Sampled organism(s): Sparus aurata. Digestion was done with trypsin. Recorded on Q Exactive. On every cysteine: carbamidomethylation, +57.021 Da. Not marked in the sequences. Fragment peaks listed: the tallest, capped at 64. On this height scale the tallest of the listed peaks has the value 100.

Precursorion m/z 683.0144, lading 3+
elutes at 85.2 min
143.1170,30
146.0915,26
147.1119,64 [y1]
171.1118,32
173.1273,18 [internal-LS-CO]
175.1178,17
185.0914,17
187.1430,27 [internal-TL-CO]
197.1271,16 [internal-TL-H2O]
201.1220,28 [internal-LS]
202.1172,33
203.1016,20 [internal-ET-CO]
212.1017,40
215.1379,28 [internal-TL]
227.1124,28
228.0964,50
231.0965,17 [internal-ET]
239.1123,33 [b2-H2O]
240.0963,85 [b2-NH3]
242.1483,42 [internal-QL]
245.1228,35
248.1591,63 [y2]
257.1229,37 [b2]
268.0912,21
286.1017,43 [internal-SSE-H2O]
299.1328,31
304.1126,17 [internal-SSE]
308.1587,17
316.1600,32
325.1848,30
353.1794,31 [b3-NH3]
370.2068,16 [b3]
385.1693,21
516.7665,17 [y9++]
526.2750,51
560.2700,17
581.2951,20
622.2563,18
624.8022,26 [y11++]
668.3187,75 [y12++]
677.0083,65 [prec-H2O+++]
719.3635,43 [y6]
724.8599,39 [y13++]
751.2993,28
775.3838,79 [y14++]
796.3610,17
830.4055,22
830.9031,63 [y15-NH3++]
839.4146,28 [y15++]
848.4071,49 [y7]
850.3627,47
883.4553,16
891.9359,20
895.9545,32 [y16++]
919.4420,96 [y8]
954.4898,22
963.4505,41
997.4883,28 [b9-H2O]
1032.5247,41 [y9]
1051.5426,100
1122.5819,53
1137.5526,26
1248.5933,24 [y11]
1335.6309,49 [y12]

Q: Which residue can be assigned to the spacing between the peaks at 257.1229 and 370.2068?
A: The gap is 113.0839, which matches leucine or isoleucine (L/I), residue mass 113.0841.

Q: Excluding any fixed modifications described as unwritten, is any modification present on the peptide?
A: Modifications to report: none.

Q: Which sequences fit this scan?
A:
- QQLQTLSSELAEARDETK, almost certain

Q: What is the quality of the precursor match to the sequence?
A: m/z (calc) = 683.0149; error = -0.8 ppm.

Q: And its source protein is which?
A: Radixin-like (LOC115577265, A0A671W4A2), residues 550 to 567.